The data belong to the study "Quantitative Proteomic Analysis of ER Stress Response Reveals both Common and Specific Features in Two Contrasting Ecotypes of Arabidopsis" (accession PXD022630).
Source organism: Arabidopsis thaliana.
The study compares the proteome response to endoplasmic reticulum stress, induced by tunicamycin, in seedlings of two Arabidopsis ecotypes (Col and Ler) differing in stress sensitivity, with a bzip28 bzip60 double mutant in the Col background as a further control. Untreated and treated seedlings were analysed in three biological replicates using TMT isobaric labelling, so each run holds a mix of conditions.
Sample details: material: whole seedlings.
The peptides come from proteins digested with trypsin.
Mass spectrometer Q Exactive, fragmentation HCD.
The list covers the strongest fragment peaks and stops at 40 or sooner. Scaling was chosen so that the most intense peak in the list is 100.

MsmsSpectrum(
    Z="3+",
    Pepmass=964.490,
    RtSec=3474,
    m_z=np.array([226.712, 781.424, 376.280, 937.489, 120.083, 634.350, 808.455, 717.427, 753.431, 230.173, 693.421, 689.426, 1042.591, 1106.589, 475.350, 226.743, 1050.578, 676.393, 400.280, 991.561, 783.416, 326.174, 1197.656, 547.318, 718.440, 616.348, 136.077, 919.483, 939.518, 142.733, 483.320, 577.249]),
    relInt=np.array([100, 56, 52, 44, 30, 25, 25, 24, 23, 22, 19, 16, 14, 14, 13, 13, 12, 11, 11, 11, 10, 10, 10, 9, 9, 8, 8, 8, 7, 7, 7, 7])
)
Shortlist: {"[+229.1629]-GLM[+15.9949]SFPLDGNNSTDFIEDW[+31.9898]VK[+229.1629]": "90%"}
PTMs: a TMT 6/10/11-plex tag on the N-terminus, oxidation on M3, dioxidation on W19 and a TMT 6/10/11-plex tag on K21; Matched intensity: 72%; Bonds covered: 13 of 20; Residues the ladder does not order: G1-L2, P6-L7, G9-D14
Marked peaks:
120.083: imm(F)
230.173: intact tag
326.174: PLD internal
376.280: y1
400.280: b2
475.350: y2
483.320: b3-CH4SO
547.318: b3
634.350: b4
676.393: y3-NH3
693.421: y3
717.427: b5-CH4SO
718.440: b5-CH4SO M+1
753.431: a5
781.424: b5
808.455: y4
919.483: y5-H2O
937.489: y5
991.561: b7
1042.591: b8-CH4SO
1050.578: y6
1106.589: b8
1197.656: y7